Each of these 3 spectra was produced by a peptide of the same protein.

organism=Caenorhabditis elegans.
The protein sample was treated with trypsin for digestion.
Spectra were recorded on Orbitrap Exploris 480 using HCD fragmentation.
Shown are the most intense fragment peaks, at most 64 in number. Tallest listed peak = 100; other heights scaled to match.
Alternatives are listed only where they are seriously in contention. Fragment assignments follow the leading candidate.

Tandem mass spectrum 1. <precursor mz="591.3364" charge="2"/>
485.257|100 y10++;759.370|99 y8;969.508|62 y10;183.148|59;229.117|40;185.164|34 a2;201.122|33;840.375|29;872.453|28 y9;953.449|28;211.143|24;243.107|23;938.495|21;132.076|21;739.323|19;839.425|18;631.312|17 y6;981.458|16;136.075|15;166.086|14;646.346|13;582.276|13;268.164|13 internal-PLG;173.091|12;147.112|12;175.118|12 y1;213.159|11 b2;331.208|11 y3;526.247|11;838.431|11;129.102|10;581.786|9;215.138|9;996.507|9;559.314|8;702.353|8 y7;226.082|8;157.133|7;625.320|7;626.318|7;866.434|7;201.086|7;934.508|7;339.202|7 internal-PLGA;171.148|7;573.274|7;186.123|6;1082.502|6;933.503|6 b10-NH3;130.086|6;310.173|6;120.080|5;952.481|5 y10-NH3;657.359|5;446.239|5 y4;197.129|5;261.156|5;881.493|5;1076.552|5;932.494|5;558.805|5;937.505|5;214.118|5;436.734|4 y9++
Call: IVPLGAGQDVGR
Est. probability: 99%

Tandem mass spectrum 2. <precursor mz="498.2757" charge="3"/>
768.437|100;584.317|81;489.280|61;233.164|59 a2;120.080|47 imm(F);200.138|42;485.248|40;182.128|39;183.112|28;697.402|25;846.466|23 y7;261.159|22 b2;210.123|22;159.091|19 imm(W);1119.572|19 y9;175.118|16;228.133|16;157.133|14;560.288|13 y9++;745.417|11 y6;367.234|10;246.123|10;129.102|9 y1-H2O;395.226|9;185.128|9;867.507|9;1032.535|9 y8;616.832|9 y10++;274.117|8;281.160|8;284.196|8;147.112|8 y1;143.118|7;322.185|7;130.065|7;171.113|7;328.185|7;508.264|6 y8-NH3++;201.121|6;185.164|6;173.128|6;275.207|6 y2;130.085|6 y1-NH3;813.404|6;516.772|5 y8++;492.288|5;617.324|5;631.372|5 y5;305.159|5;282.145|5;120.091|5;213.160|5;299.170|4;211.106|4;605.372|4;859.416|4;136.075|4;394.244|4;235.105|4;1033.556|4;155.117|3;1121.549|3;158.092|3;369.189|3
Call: LFISWTNENIKK
Est. probability: 99%

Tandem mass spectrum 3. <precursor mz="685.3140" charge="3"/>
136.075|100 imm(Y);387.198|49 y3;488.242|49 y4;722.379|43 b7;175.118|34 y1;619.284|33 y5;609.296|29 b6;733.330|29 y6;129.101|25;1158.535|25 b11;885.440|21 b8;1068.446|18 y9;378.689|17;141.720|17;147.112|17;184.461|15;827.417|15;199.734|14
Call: LGDHSVLYTGDYNMTPDR
Est. probability: 99%

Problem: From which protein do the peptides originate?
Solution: Integrator complex subunit 11 (ints-11, Q9U3K2).

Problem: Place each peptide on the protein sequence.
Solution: IVPLGAGQDVGR (10-21), LGDHSVLYTGDYNMTPDR (172-189), LFISWTNENIKK (286-297).

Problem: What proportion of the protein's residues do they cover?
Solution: 42 of 608 residues covered (7%).